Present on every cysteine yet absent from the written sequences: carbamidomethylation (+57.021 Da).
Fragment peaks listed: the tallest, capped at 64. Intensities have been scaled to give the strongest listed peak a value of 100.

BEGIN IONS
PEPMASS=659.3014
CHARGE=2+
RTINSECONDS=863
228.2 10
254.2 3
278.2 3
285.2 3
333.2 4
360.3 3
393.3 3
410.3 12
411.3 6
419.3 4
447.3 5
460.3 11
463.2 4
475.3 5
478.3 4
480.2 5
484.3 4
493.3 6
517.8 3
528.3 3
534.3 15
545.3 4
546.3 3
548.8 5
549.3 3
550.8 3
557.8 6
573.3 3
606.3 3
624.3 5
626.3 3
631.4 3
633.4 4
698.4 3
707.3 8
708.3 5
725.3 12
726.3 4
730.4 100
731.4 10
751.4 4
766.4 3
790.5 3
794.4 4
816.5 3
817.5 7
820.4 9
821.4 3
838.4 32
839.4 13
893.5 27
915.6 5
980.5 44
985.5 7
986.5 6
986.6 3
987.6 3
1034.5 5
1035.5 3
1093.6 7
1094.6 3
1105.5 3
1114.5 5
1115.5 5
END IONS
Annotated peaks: 333.2 is y3 +EAN, 480.2 is y4 +F, 624.3 is b5, 725.3 is b6 +T, 838.4 is b7 +L, 985.5 is b8 +F, 1114.5 is b9 +E, 463.2 is y4-NH3, 606.3 is b5-H2O, 707.3 is b6-H2O, 820.4 is b7-H2O, 726.3 is b6 isotope, 821.4 is b7-H2O isotope, 839.4 is b7 isotope
Best match: VHEEETLFEAN [firm]
Theoretical neutral mass: 1316.5885 Da
Precursor error: -0.2 ppm
Explained intensity: 23%
Bond coverage: 5 of 10
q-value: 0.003
Protein match: Silent chromatin protein ESC1 (ESC1, Q03661)
Residues: 982-992
Protein's organism: Saccharomyces cerevisiae
Measured neutral mass: 1316.588 Da
Peptide ends: one end was not made by the enzyme

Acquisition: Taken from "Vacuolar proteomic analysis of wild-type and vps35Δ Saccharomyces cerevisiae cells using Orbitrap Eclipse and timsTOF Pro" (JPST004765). In terms of species, the sample is from Saccharomyces cerevisiae. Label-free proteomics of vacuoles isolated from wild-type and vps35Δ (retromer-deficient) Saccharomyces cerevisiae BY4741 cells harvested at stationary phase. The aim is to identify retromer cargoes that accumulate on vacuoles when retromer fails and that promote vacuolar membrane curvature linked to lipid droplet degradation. Experimental condition: strain: BY4741; material: isolated vacuoles; genotype: vps35 deletion; time: stationary phase. The proteins underwent trypsin digestion. Fragments were measured at unit resolution, so match them within 0.5 m/z.